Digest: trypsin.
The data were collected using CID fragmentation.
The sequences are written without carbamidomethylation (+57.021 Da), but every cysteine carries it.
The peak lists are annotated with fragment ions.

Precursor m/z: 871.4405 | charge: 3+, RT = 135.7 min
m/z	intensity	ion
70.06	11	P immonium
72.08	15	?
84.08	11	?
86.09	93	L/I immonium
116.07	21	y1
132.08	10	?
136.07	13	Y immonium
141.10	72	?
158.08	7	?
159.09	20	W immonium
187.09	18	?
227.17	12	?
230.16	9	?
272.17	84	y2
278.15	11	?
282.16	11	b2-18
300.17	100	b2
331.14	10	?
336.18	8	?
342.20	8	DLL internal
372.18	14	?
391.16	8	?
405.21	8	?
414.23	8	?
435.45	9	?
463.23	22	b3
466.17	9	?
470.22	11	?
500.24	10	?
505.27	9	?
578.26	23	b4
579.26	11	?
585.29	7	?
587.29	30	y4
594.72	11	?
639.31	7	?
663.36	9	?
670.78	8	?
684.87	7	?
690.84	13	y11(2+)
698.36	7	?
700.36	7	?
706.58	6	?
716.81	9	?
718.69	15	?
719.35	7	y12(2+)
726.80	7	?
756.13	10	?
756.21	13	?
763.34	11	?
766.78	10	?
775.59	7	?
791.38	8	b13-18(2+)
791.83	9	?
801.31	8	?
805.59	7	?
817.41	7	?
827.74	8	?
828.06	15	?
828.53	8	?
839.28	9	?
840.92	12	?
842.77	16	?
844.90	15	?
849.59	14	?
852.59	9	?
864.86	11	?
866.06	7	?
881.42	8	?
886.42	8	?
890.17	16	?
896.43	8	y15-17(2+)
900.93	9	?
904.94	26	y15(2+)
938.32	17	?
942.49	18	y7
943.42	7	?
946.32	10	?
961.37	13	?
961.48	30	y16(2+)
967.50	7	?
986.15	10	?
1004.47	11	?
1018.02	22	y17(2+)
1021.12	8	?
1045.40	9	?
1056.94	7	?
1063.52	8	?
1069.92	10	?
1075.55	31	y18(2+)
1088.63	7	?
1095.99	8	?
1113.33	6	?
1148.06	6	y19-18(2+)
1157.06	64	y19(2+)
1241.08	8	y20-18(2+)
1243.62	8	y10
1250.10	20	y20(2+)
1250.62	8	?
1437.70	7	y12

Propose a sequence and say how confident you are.
LWYDLLEELGHTEAELIWERP
Match confidence: 0.99